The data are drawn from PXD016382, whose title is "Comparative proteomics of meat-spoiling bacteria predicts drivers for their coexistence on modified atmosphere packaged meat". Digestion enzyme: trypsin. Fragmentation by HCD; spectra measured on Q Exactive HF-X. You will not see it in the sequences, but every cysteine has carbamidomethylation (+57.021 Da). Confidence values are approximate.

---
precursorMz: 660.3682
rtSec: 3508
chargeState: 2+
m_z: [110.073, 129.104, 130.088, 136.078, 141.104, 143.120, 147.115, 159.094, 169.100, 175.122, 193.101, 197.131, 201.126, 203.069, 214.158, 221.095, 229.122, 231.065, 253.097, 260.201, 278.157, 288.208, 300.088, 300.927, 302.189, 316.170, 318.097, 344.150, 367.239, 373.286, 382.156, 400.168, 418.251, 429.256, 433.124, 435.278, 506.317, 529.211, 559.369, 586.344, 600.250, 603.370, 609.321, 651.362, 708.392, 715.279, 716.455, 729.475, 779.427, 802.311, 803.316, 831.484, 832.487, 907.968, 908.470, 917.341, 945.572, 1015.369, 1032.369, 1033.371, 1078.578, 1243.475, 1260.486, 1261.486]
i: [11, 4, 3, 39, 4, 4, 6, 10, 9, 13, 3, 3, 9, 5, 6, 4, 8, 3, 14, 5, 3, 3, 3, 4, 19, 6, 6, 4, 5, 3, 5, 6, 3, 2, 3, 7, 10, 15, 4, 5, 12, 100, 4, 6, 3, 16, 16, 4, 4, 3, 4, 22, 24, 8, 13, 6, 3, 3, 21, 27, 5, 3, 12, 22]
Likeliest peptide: QLGIEAVSLMMK
Confidence in the match: fairly high
Formula: C57H102N14O17S2
Theoretical neutral mass: 1318.6989 Da
Protein's organism: Brochothrix thermosphacta
Observed mass: 1318.722 Da
Order not fixed by the main ion series: Q1-L2, G3-I4, S8-M10
Fragment ions: y8 (908.470), a2 (214.158), y1 (147.115), prec-H2O^2+ (651.362), y10 (1078.578), y1-H2O (129.104), y5 (609.321), y7 (779.427), y6 (708.392), y1-NH3 (130.088), y2 (278.157)